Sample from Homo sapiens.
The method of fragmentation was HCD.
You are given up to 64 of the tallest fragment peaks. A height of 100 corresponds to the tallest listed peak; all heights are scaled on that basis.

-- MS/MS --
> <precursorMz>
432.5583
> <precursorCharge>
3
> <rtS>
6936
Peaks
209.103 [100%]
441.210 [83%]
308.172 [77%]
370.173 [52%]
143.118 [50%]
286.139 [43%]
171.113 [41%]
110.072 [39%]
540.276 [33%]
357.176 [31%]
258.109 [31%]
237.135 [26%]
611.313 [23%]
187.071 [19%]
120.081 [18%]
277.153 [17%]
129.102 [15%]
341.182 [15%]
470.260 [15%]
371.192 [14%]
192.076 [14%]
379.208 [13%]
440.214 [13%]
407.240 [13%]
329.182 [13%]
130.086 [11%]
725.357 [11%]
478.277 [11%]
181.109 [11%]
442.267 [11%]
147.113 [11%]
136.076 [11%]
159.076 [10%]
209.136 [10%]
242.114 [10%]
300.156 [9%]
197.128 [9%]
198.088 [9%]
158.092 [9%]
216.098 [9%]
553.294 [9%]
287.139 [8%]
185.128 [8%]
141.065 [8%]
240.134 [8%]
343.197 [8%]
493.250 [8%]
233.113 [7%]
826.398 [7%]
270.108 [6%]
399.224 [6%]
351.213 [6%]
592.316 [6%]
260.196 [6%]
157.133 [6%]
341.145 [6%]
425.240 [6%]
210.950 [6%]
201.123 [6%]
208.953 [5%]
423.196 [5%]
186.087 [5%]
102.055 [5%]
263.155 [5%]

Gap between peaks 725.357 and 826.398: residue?
The two peaks differ by 101.041; this matches threonine (T), residue mass 101.048.

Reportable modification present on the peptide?
No, none.

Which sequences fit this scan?
VADALTNAVAHVD
Probability: 99%

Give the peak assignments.
Imm-H (110.072), a2 (143.118), int AL-CO (157.133), int NA-CO (158.092), int AD-CO (159.076), b2 (171.113), int AH-CO (181.109), int AL (185.128), int NA (186.087), int AD (187.071), int TN-H2O (198.088), int AH (209.103), int TN (216.098), y2 (233.113), int HV (237.135), int ADA (258.109), b3 (286.139), int DAL (300.156), int VAH (308.172), a4 (329.182), b4 (357.176), y3 (370.173), int ADAL (371.192), int AVAH (379.208), int VAHV (407.240), y4-H2O (423.196), y4 (441.210), a5 (442.267), b5 (470.260), y5 (540.276), b6-H2O (553.294), y6 (611.313), y7 (725.357), y8 (826.398)

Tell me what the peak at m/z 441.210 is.
The ion at m/z 441.210 is y4, corresponding to the last 4 residues (AHVD), charge 1+.

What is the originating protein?
Hemoglobin subunit alpha (HBA1, P69905), residues 63 to 75.

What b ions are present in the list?
b2, b3, b4 and b5.